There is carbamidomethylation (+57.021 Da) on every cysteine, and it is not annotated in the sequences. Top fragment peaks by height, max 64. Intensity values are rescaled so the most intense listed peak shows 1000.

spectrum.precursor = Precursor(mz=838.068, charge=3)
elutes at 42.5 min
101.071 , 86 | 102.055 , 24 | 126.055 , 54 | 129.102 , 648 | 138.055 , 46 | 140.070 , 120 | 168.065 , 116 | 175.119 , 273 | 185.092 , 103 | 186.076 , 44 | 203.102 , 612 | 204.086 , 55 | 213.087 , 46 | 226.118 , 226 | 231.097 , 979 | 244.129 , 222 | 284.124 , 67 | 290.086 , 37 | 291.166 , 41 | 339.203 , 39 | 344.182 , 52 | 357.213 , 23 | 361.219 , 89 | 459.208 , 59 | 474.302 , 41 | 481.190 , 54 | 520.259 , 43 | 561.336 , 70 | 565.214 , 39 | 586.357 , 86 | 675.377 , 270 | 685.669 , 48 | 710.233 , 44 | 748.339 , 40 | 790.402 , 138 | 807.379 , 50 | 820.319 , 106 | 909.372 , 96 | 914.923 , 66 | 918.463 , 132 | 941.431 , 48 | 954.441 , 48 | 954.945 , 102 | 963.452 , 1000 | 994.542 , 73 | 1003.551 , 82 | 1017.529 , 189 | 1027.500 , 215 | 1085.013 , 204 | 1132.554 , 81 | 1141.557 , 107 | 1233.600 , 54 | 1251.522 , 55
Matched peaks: 175.119 y1 +R, 361.219 y3 +SV, 474.302 y4 +I, 561.336 y5 +S, 675.377 y6 +N, 790.402 y7 +D, 918.463 y8 +Q, 1017.529 y9 +V, 807.379 y14++, 914.923 y16++ +SQ, 963.452 y17++ +P, 1027.500 y18++ +K, 1085.013 y19++ +D, 1141.557 y20++ +I, 231.097 b2 +TE, 344.182 b3 +I, 459.208 b4 +D, 748.339 b13++, 954.441 y17-H2O++, 954.945 y17-NH3++, 1132.554 y20-H2O++, 213.087 b2-H2O, 203.102 a2, 185.092 internal PS, 244.129 internal DK, 357.213 internal IDK, 101.071 imm(Q), 102.055 imm(E)
Sequences that fit:
#1 TEIDKPSQMQVTDVQDNSISVR with a sodium ion in place of a proton (+21.982 Da); the site is not settled: highly likely, 90%
Source protein: Fibronectin (Fn1, P11276)
Taxon: Mus musculus
Precursor neutral mass: 2511.182 Da

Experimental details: The sample originates from Mus musculus. The study used heparin affinity proteomics to identify heparin-binding proteins in pancreas and plasma of normal mice and mice with caerulein-induced acute pancreatitis. This dataset covers the heparin-bound fraction of plasma from normal mice and mice with acute pancreatitis. The sample: strain: CD1; material: plasma; extract: heparin-bound fraction; health: normal pancreas. Protein digestion was performed with trypsin. The spectra were recorded on Q Exactive.